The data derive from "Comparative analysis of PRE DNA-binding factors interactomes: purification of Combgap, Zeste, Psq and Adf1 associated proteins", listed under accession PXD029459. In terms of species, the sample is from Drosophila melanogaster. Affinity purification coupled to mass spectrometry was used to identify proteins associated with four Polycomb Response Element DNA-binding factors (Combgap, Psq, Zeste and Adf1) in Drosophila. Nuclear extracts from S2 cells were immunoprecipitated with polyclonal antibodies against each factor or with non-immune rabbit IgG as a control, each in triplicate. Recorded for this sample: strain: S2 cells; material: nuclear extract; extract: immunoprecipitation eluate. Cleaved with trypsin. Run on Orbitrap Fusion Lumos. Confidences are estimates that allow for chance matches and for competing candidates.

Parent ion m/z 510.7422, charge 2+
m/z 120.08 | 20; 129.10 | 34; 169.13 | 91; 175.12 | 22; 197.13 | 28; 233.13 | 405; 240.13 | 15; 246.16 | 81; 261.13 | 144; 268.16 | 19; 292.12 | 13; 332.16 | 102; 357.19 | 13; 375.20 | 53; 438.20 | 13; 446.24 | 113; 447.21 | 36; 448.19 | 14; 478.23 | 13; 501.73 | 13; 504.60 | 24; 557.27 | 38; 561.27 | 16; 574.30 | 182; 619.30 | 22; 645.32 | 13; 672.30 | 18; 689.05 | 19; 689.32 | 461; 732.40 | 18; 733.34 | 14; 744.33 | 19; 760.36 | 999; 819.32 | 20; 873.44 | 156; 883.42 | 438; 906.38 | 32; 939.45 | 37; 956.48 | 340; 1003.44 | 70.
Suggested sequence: M[Oxidation]LADQAEAR
Match confidence: almost certain, 99%
Calculated mass: 1019.4706 Da; Error: -0.7 ppm; From protein: Large ribosomal subunit protein eL19 (RpL19, P36241); Location: 154-162; Protein's organism: Drosophila melanogaster; Observed mass: 1019.470 Da
Peak labels:
m/z 120.08 | 20 <unassigned>; 129.10 | 34 <unassigned>; 169.13 | 91 <unassigned>; 175.12 | 22 <y1>; 197.13 | 28 <b2-CH4SO>; 233.13 | 405 <a2>; 240.13 | 15 <unassigned>; 246.16 | 81 <y2>; 261.13 | 144 <b2>; 268.16 | 19 <b3-CH4SO>; 292.12 | 13 <unassigned>; 332.16 | 102 <b3>; 357.19 | 13 <y3-H2O>; 375.20 | 53 <y3>; 438.20 | 13 <unassigned>; 446.24 | 113 <y4>; 447.21 | 36 <unassigned>; 448.19 | 14 <unassigned>; 478.23 | 13 <unassigned>; 501.73 | 13 <prec-H2O 2+>; 504.60 | 24 <unassigned>; 557.27 | 38 <y5-NH3>; 561.27 | 16 <unassigned>; 574.30 | 182 <y5>; 619.30 | 22 <unassigned>; 645.32 | 13 <unassigned>; 672.30 | 18 <unassigned>; 689.05 | 19 <unassigned>; 689.32 | 461 <y6>; 732.40 | 18 <unassigned>; 733.34 | 14 <unassigned>; 744.33 | 19 <unassigned>; 760.36 | 999 <y7>; 819.32 | 20 <unassigned>; 873.44 | 156 <y8>; 883.42 | 438 <unassigned>; 906.38 | 32 <unassigned>; 939.45 | 37 <unassigned>; 956.48 | 340 <unassigned>; 1003.44 | 70 <unassigned>.